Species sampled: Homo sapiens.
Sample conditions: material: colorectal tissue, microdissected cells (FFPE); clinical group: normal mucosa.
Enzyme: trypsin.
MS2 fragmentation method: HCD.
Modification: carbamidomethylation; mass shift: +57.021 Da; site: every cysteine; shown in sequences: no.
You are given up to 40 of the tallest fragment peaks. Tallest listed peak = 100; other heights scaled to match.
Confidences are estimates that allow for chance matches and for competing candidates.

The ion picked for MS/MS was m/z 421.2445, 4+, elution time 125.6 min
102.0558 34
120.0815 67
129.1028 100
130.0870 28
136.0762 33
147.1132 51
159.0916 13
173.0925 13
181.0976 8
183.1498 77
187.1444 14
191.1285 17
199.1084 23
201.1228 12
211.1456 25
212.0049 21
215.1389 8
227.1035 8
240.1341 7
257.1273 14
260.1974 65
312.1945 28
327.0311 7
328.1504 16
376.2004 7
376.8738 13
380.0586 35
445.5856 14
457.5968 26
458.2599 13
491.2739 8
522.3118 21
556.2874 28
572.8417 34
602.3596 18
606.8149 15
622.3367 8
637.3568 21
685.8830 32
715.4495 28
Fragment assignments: 147.1132 is y1 | 260.1974 is y2 | 602.3596 is y5 | 715.4495 is y6 | 522.3118 is y9^2 | 572.8417 is y10^2 | 637.3568 is y11^2 | 685.8830 is y12^2 | 457.5968 is y12^3 | 491.2739 is y13^3 | 211.1456 is b2 | 312.1945 is b3 | 129.1028 is y1-H2O | 130.0870 is y1-NH3 | 183.1498 is a2 | 173.0925 is int TA | 181.0976 is int TP-H2O | 187.1444 is int IT-CO | 199.1084 is int TP | 215.1389 is int IT | 227.1035 is int PE | 328.1504 is int TPE | 102.0558 is immonium E
Best candidate: PITPETAEKLARDLK
Chance of being right: 99%
Modifications: none
Error: +4.7 ppm
Organism: Homo sapiens
Neutral mass: 1680.949 Da
Stretches of unproven order: P1-I2, A7-K9, A11-D13